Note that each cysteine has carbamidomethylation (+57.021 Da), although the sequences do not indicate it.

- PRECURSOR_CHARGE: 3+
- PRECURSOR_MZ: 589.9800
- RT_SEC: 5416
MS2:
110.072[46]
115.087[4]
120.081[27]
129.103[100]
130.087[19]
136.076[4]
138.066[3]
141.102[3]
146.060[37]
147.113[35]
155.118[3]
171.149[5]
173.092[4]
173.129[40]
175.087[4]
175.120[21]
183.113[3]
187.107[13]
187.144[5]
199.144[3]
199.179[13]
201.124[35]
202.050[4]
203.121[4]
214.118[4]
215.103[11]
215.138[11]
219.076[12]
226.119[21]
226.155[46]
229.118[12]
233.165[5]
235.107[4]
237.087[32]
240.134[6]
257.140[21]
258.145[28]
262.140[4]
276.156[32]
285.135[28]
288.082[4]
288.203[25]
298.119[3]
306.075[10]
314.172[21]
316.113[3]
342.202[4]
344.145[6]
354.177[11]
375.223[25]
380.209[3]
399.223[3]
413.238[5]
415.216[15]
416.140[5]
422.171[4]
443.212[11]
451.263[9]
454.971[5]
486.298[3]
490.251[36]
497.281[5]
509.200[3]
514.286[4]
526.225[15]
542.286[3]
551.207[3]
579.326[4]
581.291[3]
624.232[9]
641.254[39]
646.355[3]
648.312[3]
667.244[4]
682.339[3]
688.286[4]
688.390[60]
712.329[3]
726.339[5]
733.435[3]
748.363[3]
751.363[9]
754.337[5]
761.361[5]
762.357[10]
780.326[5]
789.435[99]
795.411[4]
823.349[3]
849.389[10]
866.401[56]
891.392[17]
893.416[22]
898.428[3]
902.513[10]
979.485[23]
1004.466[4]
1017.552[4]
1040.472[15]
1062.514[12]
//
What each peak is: y1 at 147.113, y2 at 276.156, y3 at 375.223, y4 at 490.251, y6 at 688.390, y7 at 789.435, y8 at 902.513, y9 at 1017.552, b2 at 226.155, b4 at 451.263, b5 at 579.326, b8 at 866.401, b9 at 979.485, y1-18 at 129.103, y1-17 at 130.087, y2-18 at 258.145, b10-18 at 1062.514, internal-GDD at 288.082, internal-VVD at 314.172, internal-DDI at 344.145, internal-PQQ at 354.177, internal-VVDV at 413.238, internal-TVVD at 415.216, internal-QGDD at 416.140, internal-VDVE at 443.212, internal-PQQGD at 526.225, internal-PQQGDD at 641.254
Best hit: PKPQQGDDITVVDVEK
Posterior probability: 0.90
Calculated monoisotopic mass: 1766.9050 Da
Precursor mass error: +7.4 ppm
Explained intensity: 51%
Source protein: SUMO-interacting motif-containing protein 1 (SIMC1, Q8NDZ2)
Measured neutral mass: 1766.918 Da
Order not shown by the fragments: P1-K2, P3-Q4, G6-D7

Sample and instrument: The analysed material came from Homo sapiens. The sample: strain: HEK293T; material: cells; method: Q Exactive, data-dependent MS/MS. Proteolysis was carried out with trypsin. How were the ions fragmented? By HCD.